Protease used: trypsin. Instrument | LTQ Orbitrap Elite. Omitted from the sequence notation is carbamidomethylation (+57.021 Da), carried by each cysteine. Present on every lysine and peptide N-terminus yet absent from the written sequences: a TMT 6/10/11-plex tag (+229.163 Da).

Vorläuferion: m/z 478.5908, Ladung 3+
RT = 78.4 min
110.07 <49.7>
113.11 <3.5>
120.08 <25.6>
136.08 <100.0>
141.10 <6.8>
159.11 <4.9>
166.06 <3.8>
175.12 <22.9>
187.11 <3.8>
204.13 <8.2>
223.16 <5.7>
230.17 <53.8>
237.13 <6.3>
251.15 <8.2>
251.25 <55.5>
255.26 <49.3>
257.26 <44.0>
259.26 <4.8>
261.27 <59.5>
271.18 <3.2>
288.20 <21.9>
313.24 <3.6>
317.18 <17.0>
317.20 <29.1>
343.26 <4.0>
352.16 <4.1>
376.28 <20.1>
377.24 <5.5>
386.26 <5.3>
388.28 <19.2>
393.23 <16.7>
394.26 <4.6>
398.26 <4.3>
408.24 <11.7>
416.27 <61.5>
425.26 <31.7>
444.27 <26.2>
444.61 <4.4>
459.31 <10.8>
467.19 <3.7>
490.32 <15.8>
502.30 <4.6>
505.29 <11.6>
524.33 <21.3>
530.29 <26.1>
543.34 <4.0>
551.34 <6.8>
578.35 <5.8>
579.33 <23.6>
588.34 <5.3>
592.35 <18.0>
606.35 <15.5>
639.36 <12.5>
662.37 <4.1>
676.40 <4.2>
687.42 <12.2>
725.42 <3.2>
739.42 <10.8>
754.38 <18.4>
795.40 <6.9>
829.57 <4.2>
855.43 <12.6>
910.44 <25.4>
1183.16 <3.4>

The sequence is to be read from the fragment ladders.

A precursor at m/z 478.5908 with charge 3+ means a neutral mass of 1432.751 Da.

The y series is read from the C-terminus and starts from water plus a proton (19.018):
y1 175.12: +156.10 = R
y2 288.20: +113.08 = L/I
y3 425.26: +137.06 = H
y4 524.33: +99.07 = V
y5 639.36: +115.03 = D
y6 754.38: +115.02 = D
y7 855.43: +101.05 = T
Step from the last y ion to MH+: 578.33 = a gap of unknown composition

b series, reading in from the N-terminus, initial value a proton (1.007):
b1 317.20: +316.19 = S with the terminal +229.16
b2 416.27: +99.07 = V
b3 579.33: +163.06 = Y
b5 795.40: +216.07 = possibly D + T, or E + S
b6 910.44: +115.04 = D

We match the spectrum to SVYTDDVHLR, calculated mass 1432.751 Da. Telling L from I takes more than these masses.

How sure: 99%
Assignments: 110.07 -> imm(H); 136.08 -> imm(Y); 175.12 -> y1+; 223.16 -> int. HL-CO; 230.17 -> cleaved tag; 237.13 -> int. VH; 251.15 -> int. HL; 271.18 -> y2-NH3+; 288.20 -> y2+; 317.20 -> b1+; 352.16 -> int. DVH; 388.28 -> a2+; 398.26 -> b2-H2O+; 408.24 -> y3-NH3+; 416.27 -> b2+; 425.26 -> y3+; 467.19 -> int. DDVH; 524.33 -> y4+; 551.34 -> a3+; 579.33 -> b3+; 639.36 -> y5+; 662.37 -> b4-H2O+; 754.38 -> y6+; 795.40 -> b5+; 855.43 -> y7+; 910.44 -> b6+